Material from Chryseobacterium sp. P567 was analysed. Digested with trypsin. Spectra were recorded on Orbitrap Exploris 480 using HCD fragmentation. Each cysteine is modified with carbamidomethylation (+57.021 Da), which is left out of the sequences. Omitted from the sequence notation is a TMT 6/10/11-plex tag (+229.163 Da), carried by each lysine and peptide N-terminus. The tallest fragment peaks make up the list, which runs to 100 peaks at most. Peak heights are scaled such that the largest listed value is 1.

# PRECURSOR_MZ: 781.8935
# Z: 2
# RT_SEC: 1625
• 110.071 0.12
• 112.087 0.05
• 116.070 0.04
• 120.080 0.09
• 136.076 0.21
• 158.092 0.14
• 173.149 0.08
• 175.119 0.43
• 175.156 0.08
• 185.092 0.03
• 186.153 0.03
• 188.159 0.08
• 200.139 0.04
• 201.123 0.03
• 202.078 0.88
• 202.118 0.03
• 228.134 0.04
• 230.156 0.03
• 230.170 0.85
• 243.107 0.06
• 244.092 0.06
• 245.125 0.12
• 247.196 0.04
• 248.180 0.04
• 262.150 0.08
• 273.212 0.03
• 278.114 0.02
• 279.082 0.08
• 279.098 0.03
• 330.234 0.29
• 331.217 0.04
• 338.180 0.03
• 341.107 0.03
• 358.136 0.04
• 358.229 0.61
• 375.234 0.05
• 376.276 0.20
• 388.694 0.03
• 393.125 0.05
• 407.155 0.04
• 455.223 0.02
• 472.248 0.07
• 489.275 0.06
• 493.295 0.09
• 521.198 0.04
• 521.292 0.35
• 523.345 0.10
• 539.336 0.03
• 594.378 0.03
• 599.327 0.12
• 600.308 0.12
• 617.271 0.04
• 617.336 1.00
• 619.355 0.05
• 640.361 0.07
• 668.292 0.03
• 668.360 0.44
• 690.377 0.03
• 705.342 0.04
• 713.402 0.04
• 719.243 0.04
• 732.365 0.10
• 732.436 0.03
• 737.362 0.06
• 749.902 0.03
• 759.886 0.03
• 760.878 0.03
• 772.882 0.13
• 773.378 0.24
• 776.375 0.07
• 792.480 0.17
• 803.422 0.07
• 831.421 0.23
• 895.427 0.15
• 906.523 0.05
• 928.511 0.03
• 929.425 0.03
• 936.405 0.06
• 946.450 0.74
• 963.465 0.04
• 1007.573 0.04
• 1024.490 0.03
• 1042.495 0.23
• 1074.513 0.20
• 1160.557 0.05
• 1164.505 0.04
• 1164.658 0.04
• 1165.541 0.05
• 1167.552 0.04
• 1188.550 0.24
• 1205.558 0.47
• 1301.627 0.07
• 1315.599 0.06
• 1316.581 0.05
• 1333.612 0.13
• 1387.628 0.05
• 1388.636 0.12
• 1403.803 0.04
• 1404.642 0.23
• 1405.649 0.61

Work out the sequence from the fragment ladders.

At charge 2+, a precursor m/z of 781.8935 gives a neutral mass of 1561.772 Da.

y series read C-terminus first; origin at water plus a proton (19.018):
y1 175.119: +156.101 = R
y2 262.150: +87.031 = S
y3 375.234: +113.084 = L/I
y4 489.275: +114.041 = N
y5 617.336: +128.061 = Q
y6 732.365: +115.029 = tentatively D
y7 895.427: +163.062 = Y
y8 1042.495: +147.068 = F
y9 1205.558: +163.063 = Y
Difference between MH+ and the last y ion: 357.22 = Q with the terminal +229.16

b ladder as read from the N-terminus, with a proton (1.007) as the base:
b1 358.229: +357.222 = Q with the terminal +229.16
b2 521.292: +163.063 = Y
b3 668.360: +147.068 = F
b4 831.421: +163.061 = Y
b5 946.450: +115.029 = tentatively D
b6 1074.513: +128.063 = Q
b7 1188.550: +114.037 = N
b8 1301.627: +113.077 = L/I
Last b ion to whole peptide (MH+, less water): 243.14 = a gap (could be R + S, in either order)

These singly charged ions give only part of the sequence: QYFY<gap 115.029>QNLSR. Each L may be isoleucine.

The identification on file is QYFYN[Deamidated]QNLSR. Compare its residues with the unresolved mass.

115.029 Da is N[Deamidated], whose residues add up to 115.027.
The whole peptide comes to 1561.773 Da, against 1561.772 measured.

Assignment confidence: 99%
Identified fragments:
immonium R-NH3 112.087
immonium F 120.080
immonium Y 136.076
y1-NH3 158.092
y1 175.119
internal NL-CO 200.139
internal LS 201.123
internal NL 228.134
intact tag 230.170
internal QN 243.107
internal N[Deamidated]Q 244.092
y2-NH3 245.125
y2 262.150
internal YN[Deamidated] 279.098
a1 330.234
internal N[Deamidated]QN 358.136
b1 358.229
y3 375.234
internal YN[Deamidated]Q 407.155
y4-NH3 472.248
y4 489.275
a2 493.295
internal YN[Deamidated]QN 521.198
b2 521.292
y5-H2O 599.327
y5-NH3 600.308
y5 617.336
a3 640.361
b3 668.360
y6 732.365
parent-H2O^2+ 772.882
parent-NH3^2+ 773.378
b4 831.421
y7 895.427
b5-NH3 929.425
b5 946.450
y8-H2O 1024.490
y8 1042.495
b6 1074.513
a7 1160.557
b7 1188.550
y9 1205.558
b8 1301.627